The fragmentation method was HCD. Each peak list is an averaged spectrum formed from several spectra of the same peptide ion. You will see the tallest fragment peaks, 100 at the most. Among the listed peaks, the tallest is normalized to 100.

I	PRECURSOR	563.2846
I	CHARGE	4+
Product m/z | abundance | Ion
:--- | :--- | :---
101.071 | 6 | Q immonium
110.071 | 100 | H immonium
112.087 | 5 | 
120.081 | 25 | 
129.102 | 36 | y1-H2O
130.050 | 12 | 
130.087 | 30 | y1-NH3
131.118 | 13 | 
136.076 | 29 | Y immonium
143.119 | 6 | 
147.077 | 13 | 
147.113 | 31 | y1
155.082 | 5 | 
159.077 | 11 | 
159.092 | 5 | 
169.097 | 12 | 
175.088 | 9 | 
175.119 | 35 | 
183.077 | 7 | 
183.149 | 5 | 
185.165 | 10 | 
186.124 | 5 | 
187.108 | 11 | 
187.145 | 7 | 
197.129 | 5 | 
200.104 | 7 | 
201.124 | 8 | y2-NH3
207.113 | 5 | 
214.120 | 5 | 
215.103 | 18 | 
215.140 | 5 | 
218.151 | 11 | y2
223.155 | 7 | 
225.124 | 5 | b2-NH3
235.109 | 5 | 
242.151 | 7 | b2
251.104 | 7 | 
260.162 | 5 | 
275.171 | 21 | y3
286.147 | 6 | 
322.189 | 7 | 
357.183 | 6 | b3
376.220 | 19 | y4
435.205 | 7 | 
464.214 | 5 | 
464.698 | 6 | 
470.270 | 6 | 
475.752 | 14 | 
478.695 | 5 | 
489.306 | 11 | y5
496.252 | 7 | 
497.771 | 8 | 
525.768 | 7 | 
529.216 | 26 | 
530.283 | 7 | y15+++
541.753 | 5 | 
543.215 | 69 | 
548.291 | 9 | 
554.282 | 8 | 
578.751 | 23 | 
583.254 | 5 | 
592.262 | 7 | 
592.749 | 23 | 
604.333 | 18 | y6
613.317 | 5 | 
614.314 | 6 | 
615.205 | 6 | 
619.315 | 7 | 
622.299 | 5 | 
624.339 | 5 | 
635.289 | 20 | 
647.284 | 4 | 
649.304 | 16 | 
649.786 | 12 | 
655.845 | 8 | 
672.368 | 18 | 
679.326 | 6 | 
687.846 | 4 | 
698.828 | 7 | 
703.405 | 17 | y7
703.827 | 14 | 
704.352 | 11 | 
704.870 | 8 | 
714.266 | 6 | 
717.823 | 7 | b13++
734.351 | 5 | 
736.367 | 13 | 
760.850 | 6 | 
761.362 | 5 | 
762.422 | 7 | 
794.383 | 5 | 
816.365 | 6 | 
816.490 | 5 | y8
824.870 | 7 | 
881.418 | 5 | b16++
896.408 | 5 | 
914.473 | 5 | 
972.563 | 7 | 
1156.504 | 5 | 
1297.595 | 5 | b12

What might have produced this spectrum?
LQDYAAQGAEVLHLVDLTGAK with a potassium ion in place of a proton (+37.956 Da) (unlocalised)
Chance of being right: 99%

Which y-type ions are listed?
y1, y2, y3, y4, y5, y6, y7, y8 and y15.